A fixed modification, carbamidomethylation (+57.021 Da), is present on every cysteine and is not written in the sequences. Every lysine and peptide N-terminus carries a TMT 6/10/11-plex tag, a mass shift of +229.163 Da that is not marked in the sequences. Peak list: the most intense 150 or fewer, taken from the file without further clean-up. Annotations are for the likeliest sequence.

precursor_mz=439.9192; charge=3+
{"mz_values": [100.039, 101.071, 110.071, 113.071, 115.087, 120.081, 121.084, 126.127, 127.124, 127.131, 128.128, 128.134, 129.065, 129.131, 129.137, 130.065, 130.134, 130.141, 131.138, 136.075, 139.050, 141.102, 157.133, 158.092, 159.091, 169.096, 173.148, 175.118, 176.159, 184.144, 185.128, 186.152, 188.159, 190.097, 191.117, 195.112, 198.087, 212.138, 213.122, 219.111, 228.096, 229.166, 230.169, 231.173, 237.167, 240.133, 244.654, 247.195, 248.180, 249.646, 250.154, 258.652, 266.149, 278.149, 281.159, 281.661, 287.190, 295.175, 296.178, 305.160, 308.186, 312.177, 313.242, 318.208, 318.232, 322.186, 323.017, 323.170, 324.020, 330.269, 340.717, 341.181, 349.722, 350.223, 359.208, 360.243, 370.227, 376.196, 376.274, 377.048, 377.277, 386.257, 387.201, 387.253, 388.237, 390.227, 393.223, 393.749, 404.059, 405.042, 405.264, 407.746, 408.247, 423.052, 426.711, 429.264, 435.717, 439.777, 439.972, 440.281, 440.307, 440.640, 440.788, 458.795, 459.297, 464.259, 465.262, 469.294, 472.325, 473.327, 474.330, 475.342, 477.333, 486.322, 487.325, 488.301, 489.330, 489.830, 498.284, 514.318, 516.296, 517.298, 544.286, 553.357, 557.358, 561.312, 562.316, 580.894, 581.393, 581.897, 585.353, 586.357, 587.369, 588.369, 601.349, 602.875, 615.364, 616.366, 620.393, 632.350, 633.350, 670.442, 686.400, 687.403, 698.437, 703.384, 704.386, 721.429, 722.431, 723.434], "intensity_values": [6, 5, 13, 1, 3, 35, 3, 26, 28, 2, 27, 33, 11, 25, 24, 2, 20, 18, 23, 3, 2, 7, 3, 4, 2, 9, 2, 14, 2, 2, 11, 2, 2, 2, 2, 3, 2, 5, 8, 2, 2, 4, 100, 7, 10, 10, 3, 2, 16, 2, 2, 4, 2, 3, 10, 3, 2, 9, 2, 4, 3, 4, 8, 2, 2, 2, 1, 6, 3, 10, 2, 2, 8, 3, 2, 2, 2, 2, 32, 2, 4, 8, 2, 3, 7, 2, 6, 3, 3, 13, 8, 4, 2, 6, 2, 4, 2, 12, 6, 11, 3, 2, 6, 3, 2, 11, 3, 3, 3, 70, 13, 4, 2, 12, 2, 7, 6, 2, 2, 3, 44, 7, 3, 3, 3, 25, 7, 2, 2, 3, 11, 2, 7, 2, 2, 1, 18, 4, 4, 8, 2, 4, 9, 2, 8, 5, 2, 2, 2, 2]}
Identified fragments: {"175.118": "y(1) +R", "322.186": "y(2) +F", "393.223": "y(3) +A", "464.259": "y(4) +A", "561.312": "y(5) +P", "281.159": "y(5)++", "632.350": "y(6) +A", "703.384": "y(7) +A", "287.190": "b(1) +G", "388.237": "b(2) +T", "516.296": "b(3) +Q", "615.364": "b(4) +V", "686.400": "b(5) +A", "158.092": "y(1)-NH3", "305.160": "y(2)-NH3", "376.196": "y(3)-NH3", "544.286": "y(5)-NH3", "370.227": "b(2)-H2O", "498.284": "b(3)-H2O", "360.243": "a(2)", "488.301": "a(3)", "587.369": "a(4)", "240.133": "internal-AAP", "387.201": "internal-PAAF", "101.071": "imm. Q", "120.081": "imm. F", "230.169": "tag ion", "126.127": "reporter", "127.124": "reporter", "127.131": "reporter", "128.128": "reporter", "128.134": "reporter", "129.131": "reporter", "129.137": "reporter", "130.134": "reporter", "130.141": "reporter", "131.138": "reporter", "121.084": "imm. F isotope", "231.173": "tag ion isotope", "281.661": "y(5)++ isotope", "465.262": "y(4) isotope", "517.298": "b(3) isotope", "562.316": "y(5) isotope", "588.369": "a(4) isotope", "616.366": "b(4) isotope", "633.350": "y(6) isotope", "687.403": "b(5) isotope", "704.386": "y(7) isotope"}
Rank 1: GTQVAAPAAFR, very high, 99%
Theoretical neutral mass: 1316.7404 Da; Intensity explained: 54%; Backbone bonds with an ion: 10 of 10; Species: Mus musculus; Observed mass: 1316.736 Da; Order taken from the database: none

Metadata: Species of origin: Mus musculus. Sample details: material: CD4+ T cell blasts; extract: streptavidin affinity purification; mixed: p110δ-AviTag vs control pull-down, unstimulated vs TCR-stimulated. Proteins were digested with trypsin. MS2 spectra: HCD, acquired on Q Exactive Plus.